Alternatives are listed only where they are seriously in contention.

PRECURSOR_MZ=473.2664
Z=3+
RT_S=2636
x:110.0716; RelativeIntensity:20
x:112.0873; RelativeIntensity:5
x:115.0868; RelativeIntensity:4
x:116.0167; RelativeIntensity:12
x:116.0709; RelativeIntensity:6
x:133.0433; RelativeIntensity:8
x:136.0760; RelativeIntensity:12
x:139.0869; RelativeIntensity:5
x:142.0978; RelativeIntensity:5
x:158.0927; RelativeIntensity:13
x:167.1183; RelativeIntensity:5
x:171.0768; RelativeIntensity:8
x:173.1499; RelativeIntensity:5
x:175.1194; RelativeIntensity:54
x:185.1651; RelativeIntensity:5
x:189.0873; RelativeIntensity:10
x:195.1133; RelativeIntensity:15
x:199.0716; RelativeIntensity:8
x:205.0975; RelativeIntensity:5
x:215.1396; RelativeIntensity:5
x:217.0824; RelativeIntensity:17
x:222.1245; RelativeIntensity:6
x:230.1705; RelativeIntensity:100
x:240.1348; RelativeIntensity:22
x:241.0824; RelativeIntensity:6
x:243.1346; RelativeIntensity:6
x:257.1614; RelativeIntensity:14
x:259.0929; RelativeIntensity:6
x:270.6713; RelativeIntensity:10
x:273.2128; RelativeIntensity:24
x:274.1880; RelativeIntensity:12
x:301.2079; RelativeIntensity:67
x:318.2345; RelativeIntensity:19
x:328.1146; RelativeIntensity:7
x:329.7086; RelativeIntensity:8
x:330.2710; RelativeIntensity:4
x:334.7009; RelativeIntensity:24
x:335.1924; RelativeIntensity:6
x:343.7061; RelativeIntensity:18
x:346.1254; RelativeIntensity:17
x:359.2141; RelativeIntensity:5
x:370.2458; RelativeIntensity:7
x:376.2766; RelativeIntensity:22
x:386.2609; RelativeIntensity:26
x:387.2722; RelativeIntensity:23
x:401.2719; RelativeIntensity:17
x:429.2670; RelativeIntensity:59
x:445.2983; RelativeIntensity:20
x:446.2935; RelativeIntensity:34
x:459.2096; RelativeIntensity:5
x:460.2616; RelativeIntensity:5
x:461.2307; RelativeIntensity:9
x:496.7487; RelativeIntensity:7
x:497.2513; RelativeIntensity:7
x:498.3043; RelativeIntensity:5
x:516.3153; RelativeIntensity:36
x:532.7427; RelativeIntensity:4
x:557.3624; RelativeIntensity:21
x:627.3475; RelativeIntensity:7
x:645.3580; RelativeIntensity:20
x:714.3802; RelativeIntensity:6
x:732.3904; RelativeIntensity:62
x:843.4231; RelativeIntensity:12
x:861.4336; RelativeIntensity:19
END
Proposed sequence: AQK[TMT6plex]ESEELVR
Chance of being right: 0.99
Precursor mass error: -0.1 ppm
Share of listed intensity explained: 48%
Cleavages seen: 7 of 9
Measured neutral mass: 1416.777 Da
Peak labels: tag ion at 230.1705, y6 at 732.3904, y1 at 175.1194, y4 at 516.3153, b4-H2O^2 at 334.7009, y3 at 387.2722, b3 at 557.3624, y5 at 645.3580, y7 at 861.4336, b4^2 at 343.7061, internal ESE at 346.1254, y2-NH3 at 257.1614, y1-NH3 at 158.0927, y7-H2O at 843.4231, y2 at 274.1880, b3-NH3^2 at 270.6713, y3-NH3 at 370.2458, internal ESE-H2O at 328.1146, y5-H2O at 627.3475, y6-H2O at 714.3802, b4-NH3^2 at 335.1924, internal SEEL at 459.2096, y4-H2O at 498.3043, imm(R-NH3) at 112.0873

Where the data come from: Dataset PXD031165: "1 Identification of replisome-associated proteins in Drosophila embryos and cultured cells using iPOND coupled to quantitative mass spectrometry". Sampled organism(s): Drosophila melanogaster. The sample: extract: iPOND streptavidin pull-down of EdU-labelled nascent chromatin; multiplexed conditions: EdU pulse and thymidine chase replicates. Proteolysis was carried out with trypsin. Dissociation method: HCD.